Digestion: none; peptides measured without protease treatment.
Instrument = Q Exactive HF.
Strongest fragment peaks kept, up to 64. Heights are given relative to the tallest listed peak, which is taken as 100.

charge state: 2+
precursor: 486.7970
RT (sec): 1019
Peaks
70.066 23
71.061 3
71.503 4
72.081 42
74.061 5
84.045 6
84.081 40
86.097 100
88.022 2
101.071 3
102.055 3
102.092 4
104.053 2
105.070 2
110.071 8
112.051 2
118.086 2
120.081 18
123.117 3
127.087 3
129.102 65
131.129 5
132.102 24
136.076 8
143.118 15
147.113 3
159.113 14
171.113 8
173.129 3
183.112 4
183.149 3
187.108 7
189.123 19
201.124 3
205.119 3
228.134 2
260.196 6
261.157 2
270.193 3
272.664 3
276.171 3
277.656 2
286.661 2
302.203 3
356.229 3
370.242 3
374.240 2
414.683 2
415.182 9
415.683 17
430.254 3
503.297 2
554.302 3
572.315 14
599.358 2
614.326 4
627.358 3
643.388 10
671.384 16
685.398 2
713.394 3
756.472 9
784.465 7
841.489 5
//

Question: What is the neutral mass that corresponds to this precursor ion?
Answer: 971.579 Da = 2 × (m/z − 1.00728).

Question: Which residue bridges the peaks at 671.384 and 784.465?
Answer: The residue mass of leucine or isoleucine (L/I) is 113.084, which matches the gap of 113.081.

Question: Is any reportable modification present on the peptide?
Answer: None to report.

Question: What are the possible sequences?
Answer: RLSNTVLGL
Confidence: almost certain, 98%

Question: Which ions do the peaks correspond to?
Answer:
- y1, 132.102
- y2, 189.123
- b2, 270.193
- b5, 572.315
- b5^2+, 286.661
- b6, 671.384
- b7, 784.465
- b8, 841.489
- y2-H2O, 171.113
- b5-H2O, 554.302
- b5-H2O^2+, 277.656
- a6, 643.388
- a7, 756.472
- int. LS-CO, 173.129
- int. LS-H2O, 183.112
- int. LS, 201.124
- V immonium, 72.081
- T immonium, 74.061
- L/I immonium, 86.097

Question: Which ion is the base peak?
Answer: m/z: 86.097 | Ion: L/I immonium | Description: the immonium ion of leucine or isoleucine

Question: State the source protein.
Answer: Mitochondrial sodium/calcium exchanger protein (SLC8B1, Q6J4K2), residues 452 to 460.

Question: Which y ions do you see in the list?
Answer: y1 and y2.